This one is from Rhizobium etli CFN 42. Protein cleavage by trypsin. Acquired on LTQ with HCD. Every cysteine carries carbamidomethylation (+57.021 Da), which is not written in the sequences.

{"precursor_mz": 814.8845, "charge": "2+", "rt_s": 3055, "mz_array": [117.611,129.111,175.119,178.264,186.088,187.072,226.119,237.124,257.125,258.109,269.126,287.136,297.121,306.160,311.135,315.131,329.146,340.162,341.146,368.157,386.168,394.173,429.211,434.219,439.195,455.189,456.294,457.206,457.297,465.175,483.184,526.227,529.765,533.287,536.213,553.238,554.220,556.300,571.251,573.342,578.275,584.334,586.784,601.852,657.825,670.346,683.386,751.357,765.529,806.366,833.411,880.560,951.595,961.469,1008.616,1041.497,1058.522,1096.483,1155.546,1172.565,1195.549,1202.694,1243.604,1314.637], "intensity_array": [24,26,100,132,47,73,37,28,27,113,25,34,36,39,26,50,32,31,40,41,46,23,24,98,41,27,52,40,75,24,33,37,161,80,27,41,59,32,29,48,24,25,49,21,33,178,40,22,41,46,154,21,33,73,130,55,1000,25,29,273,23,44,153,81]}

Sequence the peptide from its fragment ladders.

Precursor m/z 814.8845 at 2+ works out to 1627.754 Da neutral mass.

y series read C-terminus first; origin at water plus a proton (19.018):
y1 175.119: +156.101 = R
y2 306.160: +131.041 = M
y3 434.219: +128.059 = Q
y4 533.287: +99.068 = V
y5 670.346: +137.059 = H
y6 833.411: +163.065 = Y
y7 961.469: +128.058 = Q
y8 1058.522: +97.053 = P
y9 1172.565: +114.043 = N
y10 1243.604: +71.039 = A
y11 1314.637: +71.033 = A
Step from the final y ion to the whole peptide (MH+): 314.12 = maybe Q + W; order not shown

b ladder, starting at 1.007 for a proton, read from the N-terminus:
b ion 186.088: +185.081 = maybe A + N, or G + Q; order not shown
b ion 315.131: +129.043 = E
b ion 386.168: +71.037 = A
b ion 457.206: +71.038 = A
b ion 571.251: +114.045 = N
b ion 1096.483: +525.232 = an open gap
b ion 1195.549: +99.066 = V
From the last b ion to the whole peptide (MH+ - H2O): 415.20 = an open gap

From these steps alone: <gap 185.081>EAANPQYHVQMR.

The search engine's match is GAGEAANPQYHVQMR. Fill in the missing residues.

185.081: GAG, 185.080 by calculation
Peptide mass: 1627.753 Da (calculated).

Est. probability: 99%
Assigned peaks: 175.12 [y1], 186.09 [b3], 187.07 [GE internal], 226.12 [PQ internal], 257.13 [AAN internal], 258.11 [AGE internal], 287.14 [a4], 297.12 [b4-H2O], 306.16 [y2], 315.13 [b4], 329.15 [AGEA internal], 340.16 [NPQ internal], 368.16 [b5-H2O], 386.17 [b5], 429.21 [a6], 434.22 [y3], 439.20 [b6-H2O], 457.21 [b6], 529.77 [y8^2+], 533.29 [y4], 553.24 [b7-H2O], 554.22 [b7-NH3], 571.25 [b7], 578.28 [y9-NH3^2+], 586.78 [y9^2+], 657.83 [y11^2+], 670.35 [y5], 806.37 [precursor-NH3^2+], 833.41 [y6], 961.47 [y7], 1041.50 [y8-NH3], 1058.52 [y8], 1096.48 [b11], 1155.55 [y9-NH3], 1172.57 [y9], 1195.55 [b12], 1243.60 [y10], 1314.64 [y11]